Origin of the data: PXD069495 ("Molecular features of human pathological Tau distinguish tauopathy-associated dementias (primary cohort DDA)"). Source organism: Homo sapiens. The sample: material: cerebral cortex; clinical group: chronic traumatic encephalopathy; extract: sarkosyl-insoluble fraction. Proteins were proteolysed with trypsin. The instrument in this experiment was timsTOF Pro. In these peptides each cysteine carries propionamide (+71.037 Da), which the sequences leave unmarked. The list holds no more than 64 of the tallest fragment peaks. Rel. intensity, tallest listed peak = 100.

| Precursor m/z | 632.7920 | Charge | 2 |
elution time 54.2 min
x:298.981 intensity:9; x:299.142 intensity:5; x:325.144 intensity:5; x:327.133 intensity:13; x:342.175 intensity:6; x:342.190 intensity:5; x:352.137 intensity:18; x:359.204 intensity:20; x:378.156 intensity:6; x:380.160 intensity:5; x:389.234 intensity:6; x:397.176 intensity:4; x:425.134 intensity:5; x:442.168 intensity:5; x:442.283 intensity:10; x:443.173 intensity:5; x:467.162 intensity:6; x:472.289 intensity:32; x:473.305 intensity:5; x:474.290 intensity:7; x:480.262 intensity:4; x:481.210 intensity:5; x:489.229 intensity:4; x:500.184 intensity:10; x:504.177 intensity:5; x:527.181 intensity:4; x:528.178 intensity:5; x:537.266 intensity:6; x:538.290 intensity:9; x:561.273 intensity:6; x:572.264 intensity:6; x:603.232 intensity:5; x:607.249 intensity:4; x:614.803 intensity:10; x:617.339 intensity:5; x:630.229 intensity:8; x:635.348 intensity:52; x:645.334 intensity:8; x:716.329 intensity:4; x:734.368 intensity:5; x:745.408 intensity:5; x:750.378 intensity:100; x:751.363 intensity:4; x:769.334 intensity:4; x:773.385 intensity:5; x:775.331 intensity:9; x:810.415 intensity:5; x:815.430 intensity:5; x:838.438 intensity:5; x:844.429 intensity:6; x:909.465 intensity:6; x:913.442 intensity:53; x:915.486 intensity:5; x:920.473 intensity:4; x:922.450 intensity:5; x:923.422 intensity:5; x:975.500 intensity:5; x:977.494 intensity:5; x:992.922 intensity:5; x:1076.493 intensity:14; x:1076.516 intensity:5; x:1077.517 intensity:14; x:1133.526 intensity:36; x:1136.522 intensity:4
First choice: MGYYDYISPR
Est. probability: 99%
PTMs: none
Mass error: +7.9 ppm
Neutral mass: 1263.569 Da
Termini: one end was not made by the enzyme
What each peak is:
internal YY-CO 299.142
internal YY 327.133
y(3)-NH3 342.175
b(3) 352.137
y(3) 359.204
y(4) 472.289
y(5)-H2O 617.339
b(5) 630.229
y(5) 635.348
y(6) 750.378
y(7) 913.442
y(8) 1076.493
y(9) 1133.526